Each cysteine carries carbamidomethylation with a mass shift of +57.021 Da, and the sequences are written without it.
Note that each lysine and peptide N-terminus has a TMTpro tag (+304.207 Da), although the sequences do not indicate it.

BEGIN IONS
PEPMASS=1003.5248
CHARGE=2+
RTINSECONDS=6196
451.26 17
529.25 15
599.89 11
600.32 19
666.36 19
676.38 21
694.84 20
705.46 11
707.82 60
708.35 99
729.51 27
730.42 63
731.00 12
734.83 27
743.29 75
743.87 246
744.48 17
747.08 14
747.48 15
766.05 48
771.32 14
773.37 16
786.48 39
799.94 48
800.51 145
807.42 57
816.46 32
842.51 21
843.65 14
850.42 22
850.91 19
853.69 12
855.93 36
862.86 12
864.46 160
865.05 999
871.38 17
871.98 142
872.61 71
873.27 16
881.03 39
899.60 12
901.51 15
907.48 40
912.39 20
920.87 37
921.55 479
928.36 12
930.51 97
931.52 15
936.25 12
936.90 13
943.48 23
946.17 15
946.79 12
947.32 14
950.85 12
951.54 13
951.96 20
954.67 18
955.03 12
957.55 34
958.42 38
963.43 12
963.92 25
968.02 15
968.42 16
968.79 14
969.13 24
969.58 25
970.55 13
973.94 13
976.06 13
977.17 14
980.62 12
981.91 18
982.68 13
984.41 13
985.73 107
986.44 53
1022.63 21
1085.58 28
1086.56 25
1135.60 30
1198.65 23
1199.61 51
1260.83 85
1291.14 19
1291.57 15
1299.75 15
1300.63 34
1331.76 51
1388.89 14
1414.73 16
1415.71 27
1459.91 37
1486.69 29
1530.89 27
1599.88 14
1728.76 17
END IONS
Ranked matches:
  HSEALDQLTDALEIF [99%]
Modified residues: only the fixed ones | Theoretical neutral mass: 2005.0329 Da | Explained intensity: 27% | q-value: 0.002 | Measured neutral mass: 2005.035 Da | Residues the ladder does not order: H1-A4, T9-D10, L12-E13, I14-F15
Annotation:
y8: 921.55
b4: 729.51
b5: 842.51
b6: 957.55
b7: 1085.58
b8: 1198.65
b10++: 708.35
b11++: 743.87
b13++: 864.46
y11-NH3: 1260.83
y12-NH3: 1331.76
b5 isotope: 843.65
b7 isotope: 1086.56

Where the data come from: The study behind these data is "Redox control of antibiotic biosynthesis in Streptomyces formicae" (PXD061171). Sample organism: Streptomyces formicae. The peptides result from digestion with trypsin. The instrument was Orbitrap Eclipse, and the fragmentation method was CID. Fragment m/z values are accurate only to about 0.5.